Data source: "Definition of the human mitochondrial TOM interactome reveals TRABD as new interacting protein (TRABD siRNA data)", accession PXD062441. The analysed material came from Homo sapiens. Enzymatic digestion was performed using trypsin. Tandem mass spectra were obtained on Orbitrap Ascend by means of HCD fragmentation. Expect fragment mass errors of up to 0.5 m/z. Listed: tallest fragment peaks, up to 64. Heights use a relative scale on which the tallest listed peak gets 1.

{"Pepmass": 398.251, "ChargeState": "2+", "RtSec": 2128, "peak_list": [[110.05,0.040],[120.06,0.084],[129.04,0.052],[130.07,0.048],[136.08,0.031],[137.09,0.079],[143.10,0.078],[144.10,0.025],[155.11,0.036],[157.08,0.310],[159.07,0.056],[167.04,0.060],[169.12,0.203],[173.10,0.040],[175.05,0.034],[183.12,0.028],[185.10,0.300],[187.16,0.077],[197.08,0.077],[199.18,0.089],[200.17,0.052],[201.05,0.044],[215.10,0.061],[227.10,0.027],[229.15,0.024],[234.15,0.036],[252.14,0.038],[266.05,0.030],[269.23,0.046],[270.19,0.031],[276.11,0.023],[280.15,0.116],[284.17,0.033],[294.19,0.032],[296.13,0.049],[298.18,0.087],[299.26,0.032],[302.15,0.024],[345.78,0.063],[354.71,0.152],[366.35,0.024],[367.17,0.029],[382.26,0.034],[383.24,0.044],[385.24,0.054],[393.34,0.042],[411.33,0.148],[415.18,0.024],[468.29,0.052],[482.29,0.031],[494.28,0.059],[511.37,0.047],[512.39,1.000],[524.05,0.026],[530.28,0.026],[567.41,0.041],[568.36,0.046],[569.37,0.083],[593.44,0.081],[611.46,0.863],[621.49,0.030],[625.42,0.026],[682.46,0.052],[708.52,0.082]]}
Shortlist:
#1 SPVTLLR[Label:13C(6)15N(4)] (almost certain)
Mods: a heavy SILAC label on R7; Theoretical neutral mass: 794.4890 Da; Bond coverage: 5 of 6; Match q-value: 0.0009; Source protein: Transportin-3 (TNPO3, Q9Y5L0); Order not fixed by the main ion series: L6-R7
Fragment assignments: y2 +LR[Label:13C(6)15N(4)] at 298.18; y3 +L at 411.33; y4 +T at 512.39; y5 +V at 611.46; y6 +P at 708.52; y6²⁺ at 354.71; b3 +SPV at 284.17; b4 +T at 385.24; y2-H2O at 280.15; y3-H2O at 393.34; b4-H2O at 367.17; a2 at 157.08; b2 or y1 at 185.10; b6-H2O or y5-H2O at 593.44